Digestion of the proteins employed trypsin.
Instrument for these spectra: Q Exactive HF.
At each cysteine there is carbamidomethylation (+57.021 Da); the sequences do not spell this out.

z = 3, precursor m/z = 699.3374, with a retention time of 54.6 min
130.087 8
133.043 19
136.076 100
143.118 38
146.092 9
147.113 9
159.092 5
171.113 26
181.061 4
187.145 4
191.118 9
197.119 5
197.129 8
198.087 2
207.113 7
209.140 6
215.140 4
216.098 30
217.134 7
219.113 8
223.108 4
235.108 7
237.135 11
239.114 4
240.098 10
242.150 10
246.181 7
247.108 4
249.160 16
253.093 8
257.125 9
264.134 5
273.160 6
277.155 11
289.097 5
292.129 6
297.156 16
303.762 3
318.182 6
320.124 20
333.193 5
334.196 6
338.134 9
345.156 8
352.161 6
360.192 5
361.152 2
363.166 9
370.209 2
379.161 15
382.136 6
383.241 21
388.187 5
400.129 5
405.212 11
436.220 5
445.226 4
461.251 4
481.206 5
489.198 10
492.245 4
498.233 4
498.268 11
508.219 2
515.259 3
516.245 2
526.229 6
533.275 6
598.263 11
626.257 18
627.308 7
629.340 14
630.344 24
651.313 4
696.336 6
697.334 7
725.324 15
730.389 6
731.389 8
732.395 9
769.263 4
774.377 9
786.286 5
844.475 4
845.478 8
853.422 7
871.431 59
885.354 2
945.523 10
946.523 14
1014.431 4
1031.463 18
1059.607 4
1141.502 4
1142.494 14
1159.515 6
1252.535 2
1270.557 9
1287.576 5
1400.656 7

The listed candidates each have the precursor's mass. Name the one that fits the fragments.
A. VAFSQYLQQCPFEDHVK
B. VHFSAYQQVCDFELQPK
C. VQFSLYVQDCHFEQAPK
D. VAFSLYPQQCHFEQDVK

A
How many b and y ions does each candidate match? 17 for A, 3 for B, 2 for C and 5 for D.

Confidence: 99%
Peak assignments: y(1)-NH3 (130.087), immonium C(cam) (133.043), immonium Y (136.076), a(2) (143.118), y(1) (147.113), b(2) (171.113), internal AF-CO (191.118), internal SQ-H2O (198.087), internal FS-CO (207.113), internal HV-CO (209.140), internal SQ (216.098), internal AF (219.113), internal FS (235.108), internal HV (237.135), internal LQ (242.150), y(2) (246.181), internal YL-CO (249.160), internal DH (253.093), internal QQ (257.125), internal QY-CO (264.134), internal YL (277.155), internal QC (289.097), internal QY (292.129), b(3) (318.182), internal FSQ-H2O (345.156), internal DHV (352.161), internal SQY-H2O (361.152), internal FSQ (363.166), internal LQQ (370.209), internal SQY (379.161), internal EDH (382.136), y(3) (383.241), b(4) (405.212), y(7)++ (436.220), internal EDHV (481.206), internal PFED (489.198), internal SQYL (492.245), y(4) (498.268), b(5)-H2O (515.259), b(5)-NH3 (516.245), internal FSQY (526.229), b(5) (533.275), internal PFEDH (626.257), y(5) (627.308), b(6) (696.336), internal PFEDHV (725.324), y(6) (774.377), y(7)-H2O (853.422), y(7) (871.431), y(8)-NH3 (1014.431), y(8) (1031.463), y(9)-H2O (1141.502), y(9)-NH3 (1142.494), y(9) (1159.515), y(10)-NH3 (1270.557), y(10) (1287.576), y(11) (1400.656)